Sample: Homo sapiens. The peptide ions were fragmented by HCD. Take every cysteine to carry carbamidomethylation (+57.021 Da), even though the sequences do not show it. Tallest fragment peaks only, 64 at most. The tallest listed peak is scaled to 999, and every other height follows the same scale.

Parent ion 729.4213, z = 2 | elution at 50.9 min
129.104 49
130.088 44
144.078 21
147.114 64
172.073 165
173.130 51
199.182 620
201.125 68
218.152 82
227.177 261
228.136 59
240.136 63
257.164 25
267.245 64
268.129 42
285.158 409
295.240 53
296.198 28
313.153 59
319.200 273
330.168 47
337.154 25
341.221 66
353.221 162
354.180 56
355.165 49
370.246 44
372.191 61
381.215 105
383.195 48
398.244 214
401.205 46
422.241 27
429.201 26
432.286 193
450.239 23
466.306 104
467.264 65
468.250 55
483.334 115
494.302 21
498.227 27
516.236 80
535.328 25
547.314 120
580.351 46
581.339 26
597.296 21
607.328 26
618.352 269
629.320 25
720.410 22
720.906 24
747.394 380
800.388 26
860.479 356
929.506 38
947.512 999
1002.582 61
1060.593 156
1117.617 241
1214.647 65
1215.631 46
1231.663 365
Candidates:
1) LLNGLSLEADITAK (99%)
Modified residues: none
Chemical formula: C64H112N16O22
Theoretical neutral mass: 1456.8137 Da
Backbone bonds with an ion: 12 of 13
From protein: Protein-lysine N-methyltransferase EEF2KMT (EEF2KMT, Q96G04)
Protein's organism: Homo sapiens
Ions assigned:
ion	m/z
y_1-H2O	129.104
y_1-NH3	130.088
NG-CO internal	144.078
y_1	147.114
NG internal	172.073
a_2	199.182
y_2-NH3	201.125
y_2	218.152
b_2	227.177
LN internal	228.136
LNG internal	285.158
y_3	319.200
SLE internal	330.168
b_3	341.221
a_4	370.246
NGLS internal	372.191
b_4-NH3	381.215
b_4	398.244
SLEA internal	401.205
LEAD internal	429.201
y_4	432.286
b_5-NH3	494.302
y_5	547.314
b_6-H2O	580.351
b_6-NH3	581.339
y_12-H2O²⁺	607.328
y_6	618.352
parent-H2O²⁺	720.410
parent-NH3²⁺	720.906
y_7	747.394
y_8	860.479
y_9-H2O	929.506
y_9	947.512
y_10	1060.593
y_11	1117.617
y_12-NH3	1214.647
y_12	1231.663